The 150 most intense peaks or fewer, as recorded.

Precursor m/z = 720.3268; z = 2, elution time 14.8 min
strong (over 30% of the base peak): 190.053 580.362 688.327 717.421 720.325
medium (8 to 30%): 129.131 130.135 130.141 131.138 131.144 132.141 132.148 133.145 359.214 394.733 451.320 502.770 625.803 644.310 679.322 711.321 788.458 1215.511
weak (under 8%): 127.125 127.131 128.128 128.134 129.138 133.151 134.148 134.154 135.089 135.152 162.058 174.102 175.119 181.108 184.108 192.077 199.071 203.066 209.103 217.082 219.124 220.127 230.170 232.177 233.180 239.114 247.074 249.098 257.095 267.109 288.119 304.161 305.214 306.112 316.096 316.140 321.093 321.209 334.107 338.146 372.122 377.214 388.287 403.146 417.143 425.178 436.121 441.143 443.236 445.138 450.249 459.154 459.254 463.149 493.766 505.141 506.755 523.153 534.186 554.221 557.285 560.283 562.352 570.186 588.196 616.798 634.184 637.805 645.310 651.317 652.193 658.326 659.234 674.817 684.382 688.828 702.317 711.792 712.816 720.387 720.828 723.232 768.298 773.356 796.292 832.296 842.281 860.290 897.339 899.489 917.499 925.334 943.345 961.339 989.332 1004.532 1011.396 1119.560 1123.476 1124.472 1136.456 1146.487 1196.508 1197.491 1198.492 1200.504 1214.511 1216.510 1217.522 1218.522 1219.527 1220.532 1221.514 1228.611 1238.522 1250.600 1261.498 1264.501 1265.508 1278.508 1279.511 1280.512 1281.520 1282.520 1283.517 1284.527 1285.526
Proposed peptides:
#1 (ac)-M(ox)MDSEAHEK(tmtpro) - 99%
Mods: acetylation on the N-terminus, oxidation on M1 and a TMTpro tag on K9 | Elemental formula: C52[13C]7H95N13[15N]2O22S2 | Error: -0.2 ppm | Explained intensity: 77% | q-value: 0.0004 | From protein: Mitochondrial nicotinamide adenine dinucleotide transporter SLC25A51 (Slc25a51, Q5HZI9) | Protein's organism: Mus musculus | Residues whose order the peaks leave open: none
Assignments: tag reporter 127.125; tag reporter 127.131; tag reporter 128.128; tag reporter 128.134; tag reporter 129.131; tag reporter 129.138; tag reporter 130.135; tag reporter 130.141; tag reporter 131.138; tag reporter 131.144; tag reporter 132.141; tag reporter 132.148; tag reporter 133.145; tag reporter 133.151; tag reporter 134.148; tag reporter 134.154; tag reporter 135.152; a1 162.058; internal-AH-CO 181.108; b1 190.053; internal-SE-H2O 199.071; internal-DS 203.066; internal-AH 209.103; internal-SE 217.082; internal-HE-CO 239.114; internal-MD 247.074; internal-HE-H2O 249.098; b2-CH4SO 257.095; internal-HE 267.109; internal-SEA 288.119; tag ion 305.214; internal-MDS-H2O 316.096; b2 321.093; internal-MDS 334.107; internal-EAH 338.146; b3-CH4SO 372.122; y4^2 394.733; internal-DSEA 403.146; internal-SEAH 425.178; b3 436.121; y5-H2O^2 450.249; y1 451.320; b4-CH4SO 459.154; y5^2 459.254; internal-MDSE 463.149; y6-H2O^2 493.766; y6^2 502.770; b4-H2O 505.141; b4 523.153; y7^2 560.283; y2-H2O 562.352; y2 580.362; b5-CH4SO 588.196; y8-H2O^2 616.798; y8^2 625.803; b5-H2O 634.184; b5 652.193; b6-CH4SO 659.234; precursor-CH4SO^2 688.327; precursor-CH4SO^2 13C 688.828; precursor-H2O^2 711.321; y3 717.421; precursor^2 720.325; precursor^2 13C 720.828; b6 723.232; y4 788.458; b7-CH4SO 796.292; a7 832.296; b7-H2O 842.281; b7 860.290; y5-H2O 899.489; y5 917.499; b8-CH4SO 925.334; a8 961.339; b8 989.332; y6 1004.532; y7 1119.560; y8 1250.600

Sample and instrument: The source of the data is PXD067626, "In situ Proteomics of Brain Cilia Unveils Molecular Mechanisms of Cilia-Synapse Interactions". The sample was taken from Mus musculus. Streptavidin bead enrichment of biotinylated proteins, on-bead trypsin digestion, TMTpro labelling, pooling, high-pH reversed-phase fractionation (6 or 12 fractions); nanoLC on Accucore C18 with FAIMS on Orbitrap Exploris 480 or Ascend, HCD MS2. Conditions of this sample: extract: streptavidin-enriched biotinylated proteins; fraction: fraction 1. Cleavage enzyme: trypsin. Fragmentation by HCD.